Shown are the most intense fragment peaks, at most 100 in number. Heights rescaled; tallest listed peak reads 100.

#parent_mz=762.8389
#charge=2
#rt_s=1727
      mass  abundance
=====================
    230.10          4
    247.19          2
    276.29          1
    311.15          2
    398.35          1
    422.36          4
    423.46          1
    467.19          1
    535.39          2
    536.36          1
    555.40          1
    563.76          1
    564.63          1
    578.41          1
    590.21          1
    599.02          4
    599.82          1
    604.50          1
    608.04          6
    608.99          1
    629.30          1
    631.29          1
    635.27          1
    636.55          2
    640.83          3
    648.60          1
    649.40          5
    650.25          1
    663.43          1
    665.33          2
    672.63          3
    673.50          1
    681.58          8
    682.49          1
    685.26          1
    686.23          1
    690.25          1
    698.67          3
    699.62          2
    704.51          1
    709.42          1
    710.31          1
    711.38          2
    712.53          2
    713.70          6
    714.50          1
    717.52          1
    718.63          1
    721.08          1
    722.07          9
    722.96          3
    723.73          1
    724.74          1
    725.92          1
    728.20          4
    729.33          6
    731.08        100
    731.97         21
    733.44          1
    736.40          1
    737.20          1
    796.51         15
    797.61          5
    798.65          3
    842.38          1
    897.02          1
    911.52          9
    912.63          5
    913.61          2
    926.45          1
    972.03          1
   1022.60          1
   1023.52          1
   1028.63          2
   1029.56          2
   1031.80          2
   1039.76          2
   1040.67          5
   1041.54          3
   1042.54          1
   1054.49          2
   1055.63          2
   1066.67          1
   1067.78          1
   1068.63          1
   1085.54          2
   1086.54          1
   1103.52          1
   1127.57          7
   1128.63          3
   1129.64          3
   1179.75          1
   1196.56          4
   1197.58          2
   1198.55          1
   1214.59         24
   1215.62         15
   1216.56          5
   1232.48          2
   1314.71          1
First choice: YM[+15.9949]SSEDC[+57.0215]TIFKK, probability 0.99
Precursor mass error: -0.2 ppm
Bond coverage: 7 of 11
Source protein: 1-phosphatidylinositol 4,5-bisphosphate phosphodiesterase zeta-1 (PLCZ1, Q2VRL0)
Protein positions: 139-150
Fragment assignments:
mz,ion
311.15,b2
422.36,y3
423.46,y3 iso1
608.04,y10^2+
636.55,y5
729.33,b6
796.51,y6
797.61,y6 iso1
911.52,y7
912.63,y7 iso1
1040.67,y8
1041.54,y8 iso1
1127.57,y9
1128.63,y9 iso1
1196.56,y10-H2O
1214.59,y10
1215.62,y10 iso1

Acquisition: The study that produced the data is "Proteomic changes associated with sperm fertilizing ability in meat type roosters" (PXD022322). Organism: Gallus gallus. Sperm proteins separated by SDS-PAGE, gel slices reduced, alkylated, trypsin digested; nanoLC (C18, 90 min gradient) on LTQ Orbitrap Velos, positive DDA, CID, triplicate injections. The sample: material: spermatozoa. Peptides were produced with trypsin as the protease. Which instrument? LTQ Orbitrap Velos. MS2 resolution: low (0.5 m/z tolerance).